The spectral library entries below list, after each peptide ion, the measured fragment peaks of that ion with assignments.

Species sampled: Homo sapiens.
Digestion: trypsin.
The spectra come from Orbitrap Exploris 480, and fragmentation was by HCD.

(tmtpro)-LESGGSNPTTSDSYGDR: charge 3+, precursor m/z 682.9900
116.0704 = 0.079; 136.0754 = 0.103 immonium Y; 145.0604 = 0.087 internal SG; 171.1125 = 0.320 internal PT-28; 175.1185 = 0.548 y1; 181.0967 = 0.128 internal PT-18;
184.0714 = 0.123 internal SN-18; 185.0914 = 0.086; 187.1071 = 0.081; 199.1073 = 0.181 internal PT; 202.0818 = 0.134 internal SN; 230.1697 = 0.193;
231.0606 = 0.185; 245.0766 = 0.106; 282.1447 = 0.099; 305.2139 = 0.239 tag ion; 308.6842 = 0.189; 323.2244 = 0.183;
337.1949 = 0.202; 342.0932 = 0.080; 347.1666 = 0.157 y3; 376.2505 = 0.255; 390.3026 = 0.109 a1; 418.2976 = 0.595 b1;
447.2875 = 0.301; 451.3186 = 0.317; 510.2300 = 0.137 y4; 547.3400 = 0.524 b2; 549.7386 = 0.100 y10(2+); 552.3665 = 0.336;
576.3300 = 0.287; 597.2616 = 0.882 y5; 616.3609 = 0.103 b3-18; 634.3712 = 0.251 b3; 649.3820 = 0.125; 667.3928 = 0.510;
691.3553 = 0.197; 691.3945 = 0.242 b4; 712.2887 = 0.324 y6; 748.4142 = 0.624 b5; 799.3198 = 0.677 y7; 806.3831 = 0.376;
807.4522 = 0.149 a6; 817.4352 = 0.525 b6-18; 835.4462 = 0.526 b6; 852.4742 = 0.099; 882.3561 = 0.082 y8-18; 900.3668 = 1.000 y8;
904.4693 = 0.126; 921.4919 = 0.156 a7; 931.4775 = 0.102 b7-18; 932.4634 = 0.093 b7-17; 935.4227 = 0.089; 936.4290 = 0.130;
949.4889 = 0.662 b7; 965.3972 = 0.080; 983.4081 = 0.083 y9-18; 1001.4149 = 0.582 y9; 1011.4001 = 0.213; 1062.4441 = 0.080;
1080.4587 = 0.196 y10-18; 1098.4685 = 0.806 y10; 1280.5024 = 0.104; 1281.5123 = 0.185
Match probability: 99%

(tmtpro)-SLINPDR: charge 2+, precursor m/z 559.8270
110.0710 = 0.085; 112.0865 = 0.056 immonium R-17; 115.0862 = 0.035; 116.0703 = 0.056; 120.0806 = 0.055; 136.0755 = 0.091;
155.0812 = 0.037; 158.0921 = 0.109 y1-17; 167.0810 = 0.029; 171.0759 = 0.055; 175.1186 = 1.000 y1; 212.1022 = 0.028;
213.0867 = 0.057; 226.1180 = 0.032; 230.1131 = 0.034; 230.1700 = 0.112; 232.1761 = 0.042; 233.1796 = 0.049;
273.1188 = 0.057 y2-17; 305.2137 = 0.282 tag ion; 323.2244 = 0.193; 327.1654 = 0.045; 362.2345 = 0.037; 370.1713 = 0.211 y3-17;
387.1980 = 0.144 y3; 388.2862 = 0.050; 392.2457 = 0.120 b1; 433.2721 = 0.029; 451.3189 = 0.169; 467.1877 = 0.027;
477.3343 = 0.049 a2; 484.2142 = 0.154 y4-17; 501.2423 = 0.061 y4; 505.3294 = 0.248 b2; 562.3425 = 0.040; 590.4187 = 0.028 a3;
614.3241 = 0.037 y5; 618.4133 = 0.206 b3; 621.2966 = 0.026; 621.3875 = 0.069; 704.4603 = 0.039 a4; 727.4064 = 0.061 y6;
732.4563 = 0.264 b4; 734.3799 = 0.028; 789.4164 = 0.035; 814.4387 = 0.036; 886.4753 = 0.029; 889.4826 = 0.084;
940.4860 = 0.057; 941.4904 = 0.072; 943.4984 = 0.037; 944.5391 = 0.120 b6; 945.4998 = 0.067; 946.5046 = 0.117;
957.5107 = 0.383; 958.5120 = 0.698; 961.5208 = 0.470; 962.5247 = 0.527; 963.5283 = 0.824; 985.5099 = 0.026;
986.5064 = 0.030; 987.5095 = 0.041; 990.5186 = 0.036; 991.5233 = 0.059
Match probability: 98%

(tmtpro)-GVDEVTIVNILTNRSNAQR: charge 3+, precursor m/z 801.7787
110.0710 = 0.142; 120.0805 = 0.399; 136.0754 = 0.166; 138.0546 = 0.097; 158.0920 = 0.073 y1-17; 159.0914 = 0.070;
175.1185 = 0.642 y1; 187.1437 = 0.069; 230.1697 = 0.193; 232.1765 = 0.067; 233.1799 = 0.099; 305.2135 = 0.216 tag ion;
323.2242 = 0.311; 362.2346 = 0.059 b1; 388.2874 = 0.081; 404.2819 = 0.071; 418.2981 = 0.107; 440.2823 = 0.075 internal IVNI;
444.2422 = 0.211; 451.3188 = 0.289; 453.2472 = 0.147; 461.3034 = 0.085 b2; 500.7846 = 0.113; 547.3138 = 0.056;
564.4024 = 0.070; 575.2872 = 0.127 y5; 576.3298 = 0.128 b3; 705.3726 = 0.265 b4; 787.1050 = 0.056; 795.7756 = 0.065 parent-18(3+);
796.1062 = 0.128 parent-17(3+); 804.4398 = 0.193 b5; 828.4052 = 0.114 y7-17; 836.3879 = 0.127; 849.9813 = 0.152 y15(2+); 871.4950 = 0.075;
887.4787 = 0.187 b6-18; 905.4901 = 0.294 b6; 914.5032 = 0.480 y16(2+); 929.4534 = 0.204 y8-17; 949.4705 = 0.111; 960.5602 = 0.074;
972.0146 = 0.070 y17(2+); 972.5176 = 0.102 y17(2+) M+1; 999.5297 = 0.054; 1018.5718 = 0.106 b7; 1042.5366 = 0.257 y9-17; 1050.0614 = 0.084;
1086.5789 = 0.096; 1087.5834 = 0.111; 1100.0869 = 0.075; 1101.1023 = 0.080; 1107.0819 = 0.057; 1113.0870 = 0.171;
1115.0978 = 0.218; 1121.5974 = 0.515; 1122.0977 = 1.000; 1124.1045 = 0.896; 1136.0950 = 0.055; 1155.6257 = 0.123 y10-17;
1269.6638 = 0.272 y11-17; 1368.7339 = 0.196 y12-17; 1481.8138 = 0.063 y13-17; 1582.8646 = 0.105 y14-17
Match probability: 99%

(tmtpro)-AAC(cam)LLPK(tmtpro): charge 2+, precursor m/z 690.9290
110.0709 = 0.079; 120.0804 = 0.034; 136.0754 = 0.025; 159.0909 = 0.013; 173.1491 = 0.016; 175.1185 = 0.026;
178.1658 = 0.011; 179.1693 = 0.020; 230.1696 = 0.149; 232.0742 = 0.020 internal AC(cam); 232.1762 = 0.042; 233.1796 = 0.071;
272.1710 = 0.014; 305.2137 = 0.134 tag ion; 319.2088 = 0.012; 323.2241 = 0.056; 345.1582 = 0.035 internal AC(cam)L; 348.2557 = 0.062 a1;
376.2505 = 0.220 b1; 387.2360 = 0.025; 388.2339 = 0.028; 388.2870 = 0.056; 390.2466 = 0.014; 391.2455 = 0.015;
392.2478 = 0.017; 393.2540 = 0.024; 404.2820 = 0.025; 419.2932 = 0.019 a2; 440.2822 = 0.014; 447.2875 = 0.123 b2;
451.3187 = 0.119 y1; 516.3083 = 0.026; 517.3659 = 0.013; 530.3602 = 0.012 y2-18; 547.3686 = 0.027; 548.3713 = 1.000 y2;
564.4043 = 0.012; 579.3229 = 0.060 a3; 604.3972 = 0.024; 607.3177 = 0.290 b3; 629.3931 = 0.045; 661.3879 = 0.012;
661.4552 = 0.148 y3; 673.3456 = 0.017; 678.3695 = 0.012; 719.4142 = 0.013; 720.4016 = 0.520 b4; 743.3660 = 0.025;
774.5390 = 0.033 y4; 805.4901 = 0.095 a5; 833.4850 = 0.621 b5; 916.5427 = 0.013; 934.5699 = 0.049 y5; 1005.6066 = 0.050 y6;
1076.6434 = 0.032; 1151.6947 = 0.020; 1219.7146 = 0.091; 1220.5803 = 0.013; 1220.7137 = 0.156; 1223.5916 = 0.013;
1223.7244 = 0.092; 1224.5916 = 0.015; 1225.5947 = 0.023; 1225.7319 = 0.137
Match probability: 99%

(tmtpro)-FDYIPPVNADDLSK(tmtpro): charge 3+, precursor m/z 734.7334
110.0707 = 0.026; 120.0806 = 0.035 immonium F; 136.0755 = 0.077 immonium Y; 158.0920 = 0.036 internal NA-28; 159.0912 = 0.021; 167.0809 = 0.031;
167.1173 = 0.029 internal PP-28; 169.1331 = 0.064 internal PV-28; 175.1183 = 0.023; 186.0866 = 0.037 internal NA; 195.1123 = 0.040 internal PP; 197.1277 = 0.034 internal PV;
230.1696 = 0.092; 233.1794 = 0.028; 266.1853 = 0.041; 294.1805 = 0.135 internal PPV; 302.0975 = 0.025 internal ADD; 305.2138 = 0.078 tag ion;
311.1707 = 0.050 internal PVN; 323.2245 = 0.086; 380.2286 = 0.037; 382.2063 = 0.024 internal PVNA; 388.2865 = 0.030; 391.1964 = 0.022;
408.2233 = 0.178 internal PPVN; 416.1401 = 0.032 internal NADD; 418.2967 = 0.032; 424.2863 = 0.024 a1; 451.2639 = 0.036; 451.3187 = 0.264 y1;
452.2826 = 0.065 b1; 479.2600 = 0.100 internal PPVNA; 497.2343 = 0.025 internal PVNAD; 516.3352 = 0.029; 537.3477 = 0.042; 538.3505 = 0.494 y2;
566.3036 = 0.038; 567.3083 = 0.441 b2; 594.2860 = 0.083 internal PPVNAD; 612.2607 = 0.036 internal PVNADD; 651.4344 = 0.149 y3; 671.3689 = 0.024 y10-18(2+);
671.8636 = 0.032 y10-17(2+); 680.3737 = 0.264 y10(2+); 692.2864 = 0.043; 702.3768 = 0.163 a3; 709.3133 = 0.316; 729.3671 = 0.073;
730.3713 = 1.000 b3; 766.4603 = 0.135 y4; 794.4012 = 0.033; 814.4578 = 0.024; 815.4600 = 0.212 a4; 822.3984 = 0.021;
825.4456 = 0.021 b4-18; 842.4535 = 0.061; 843.4547 = 0.984 b4; 881.4881 = 0.141 y5; 952.5247 = 0.067 y6; 1066.5686 = 0.095 y7;
1165.6316 = 0.029 y8; 1202.6158 = 0.031; 1204.6234 = 0.028; 1262.6896 = 0.032 y9
Match probability: 99%